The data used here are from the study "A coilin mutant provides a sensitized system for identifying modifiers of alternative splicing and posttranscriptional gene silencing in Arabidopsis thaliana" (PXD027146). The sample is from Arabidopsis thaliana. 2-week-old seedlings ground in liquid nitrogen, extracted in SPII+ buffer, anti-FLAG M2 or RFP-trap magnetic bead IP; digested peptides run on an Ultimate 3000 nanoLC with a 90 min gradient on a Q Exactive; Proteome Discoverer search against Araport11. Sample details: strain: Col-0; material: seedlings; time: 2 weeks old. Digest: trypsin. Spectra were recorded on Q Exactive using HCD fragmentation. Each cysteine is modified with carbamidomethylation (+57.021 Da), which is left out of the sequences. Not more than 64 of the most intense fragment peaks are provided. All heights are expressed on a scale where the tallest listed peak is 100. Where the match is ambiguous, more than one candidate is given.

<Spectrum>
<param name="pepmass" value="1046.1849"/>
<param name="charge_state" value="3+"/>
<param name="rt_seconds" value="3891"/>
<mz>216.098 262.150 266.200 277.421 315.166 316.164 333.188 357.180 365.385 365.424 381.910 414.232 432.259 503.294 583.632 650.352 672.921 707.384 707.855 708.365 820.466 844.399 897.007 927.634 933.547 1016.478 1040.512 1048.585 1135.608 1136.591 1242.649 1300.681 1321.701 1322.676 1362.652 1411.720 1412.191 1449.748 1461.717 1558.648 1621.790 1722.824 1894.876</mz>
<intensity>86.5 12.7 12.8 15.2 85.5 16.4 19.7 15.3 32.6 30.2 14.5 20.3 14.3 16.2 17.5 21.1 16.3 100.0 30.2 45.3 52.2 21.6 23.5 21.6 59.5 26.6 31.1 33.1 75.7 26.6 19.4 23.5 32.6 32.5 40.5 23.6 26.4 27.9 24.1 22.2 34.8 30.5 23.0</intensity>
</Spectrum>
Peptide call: SQVVKEGYTIHGN[+0.9840]TGDQWSDLLGFAVASR - probable, 95%
Modified residues: deamidation on N13
Formula: C138H210N38O46
Calculated monoisotopic mass: 3135.5261 Da
Explained intensity: 66%
Bond coverage: 19 of 28
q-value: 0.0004
Neutral mass: 3135.533 Da
Residues the ladder does not order: S1-Q2, K5-I10, G12-N13, G15-D16, S28-R29
Identified fragments:
262.150,y2
333.188,y3
432.259,y4
503.294,y5
650.352,y6
707.384,y7
820.466,y8
933.547,y9
1048.585,y10
1135.608,y11
1321.701,y12
1449.748,y13
1621.790,y15
1722.824,y16
1894.876,y18
1016.478,y19++
216.098,b2
315.166,b3
414.232,b4
1242.649,b11
707.855,b13++
844.399,b16++
316.164,y3-NH3
1040.512,prec-NH3+++